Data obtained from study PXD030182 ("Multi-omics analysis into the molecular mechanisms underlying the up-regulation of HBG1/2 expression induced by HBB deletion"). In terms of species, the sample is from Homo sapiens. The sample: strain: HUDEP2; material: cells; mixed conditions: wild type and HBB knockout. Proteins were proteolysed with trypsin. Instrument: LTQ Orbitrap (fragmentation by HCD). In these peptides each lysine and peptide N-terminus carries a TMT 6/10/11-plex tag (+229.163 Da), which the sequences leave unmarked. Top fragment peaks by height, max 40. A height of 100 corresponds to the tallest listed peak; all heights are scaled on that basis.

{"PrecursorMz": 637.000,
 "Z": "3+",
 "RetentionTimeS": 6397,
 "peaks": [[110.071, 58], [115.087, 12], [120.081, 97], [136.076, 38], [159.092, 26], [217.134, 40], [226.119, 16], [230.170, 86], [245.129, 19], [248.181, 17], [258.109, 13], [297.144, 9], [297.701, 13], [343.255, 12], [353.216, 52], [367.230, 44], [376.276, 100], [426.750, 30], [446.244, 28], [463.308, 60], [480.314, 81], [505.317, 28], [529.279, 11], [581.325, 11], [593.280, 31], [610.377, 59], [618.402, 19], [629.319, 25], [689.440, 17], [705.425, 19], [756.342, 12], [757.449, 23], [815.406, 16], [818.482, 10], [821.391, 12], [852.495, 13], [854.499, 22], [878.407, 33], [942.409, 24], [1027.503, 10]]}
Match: TDM[Oxidation]YEGLPFFSK, very high, 99%
Molecular formula: C83[13C]8H135N15[15N]2O25S
Monoisotopic mass: 1907.9745 Da
Share of listed intensity explained: 51%
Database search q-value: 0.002
Protein match: Calcium-independent phospholipase A2-gamma (PNPLA8, Q9NP80)
Protein positions: 770-781
Organism: Homo sapiens
Measured neutral mass: 1907.978 Da
Residues whose order the peaks leave open: T1-D2, E5-G6
Fragment annotation:
y1 376.276
immonium F 120.081
cleaved tag 230.170
y2 463.308
y3 610.377
immonium Y 136.076
b6-64 878.407
b3 593.280
b2 446.244
b6 942.409
y4 757.449
y5 854.499
b4 756.342
b5-64 821.391
b3-64 529.279
Likely interfering peptide: HIPQFLQEALEK, charge 3, m/z 637.71; its peaks: b2 480.314, y2 505.317, y3 618.402, y4 689.440, b4 705.425, y5 818.482, b5 852.495